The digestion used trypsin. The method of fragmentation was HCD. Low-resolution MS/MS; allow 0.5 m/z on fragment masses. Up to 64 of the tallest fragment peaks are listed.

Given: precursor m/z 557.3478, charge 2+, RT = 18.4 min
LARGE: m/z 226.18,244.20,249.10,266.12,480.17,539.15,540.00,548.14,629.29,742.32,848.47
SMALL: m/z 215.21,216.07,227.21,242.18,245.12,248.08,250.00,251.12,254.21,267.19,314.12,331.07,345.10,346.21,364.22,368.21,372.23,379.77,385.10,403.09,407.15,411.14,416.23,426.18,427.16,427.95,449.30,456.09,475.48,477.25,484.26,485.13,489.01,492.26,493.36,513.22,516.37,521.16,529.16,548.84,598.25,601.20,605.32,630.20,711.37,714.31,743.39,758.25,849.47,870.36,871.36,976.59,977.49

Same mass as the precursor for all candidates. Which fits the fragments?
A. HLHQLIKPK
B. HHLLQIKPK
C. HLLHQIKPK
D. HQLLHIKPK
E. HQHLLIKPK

Final answer: E, HQHLLIKPK.

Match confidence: 99%
What each peak is: 244.20 (y2) | 266.12 (b2) | 848.47 (y7) | 742.32 (b6) | 629.29 (b5) | 226.18 (y2-18) | 249.10 (b2-17) | 548.14 (prec-18^2) | 849.47 (y7 iso1) | 372.23 (y3) | 385.10 (b3-18) | 516.37 (b4) | 743.39 (b6 iso1) | 485.13 (y4) | 489.01 (y8^2) | 870.36 (b7) | 598.25 (y5) | 711.37 (y6) | 976.59 (y8) | 248.08 (b2-18) | 977.49 (y8 iso1) | 403.09 (b3) | 630.20 (b5 iso1)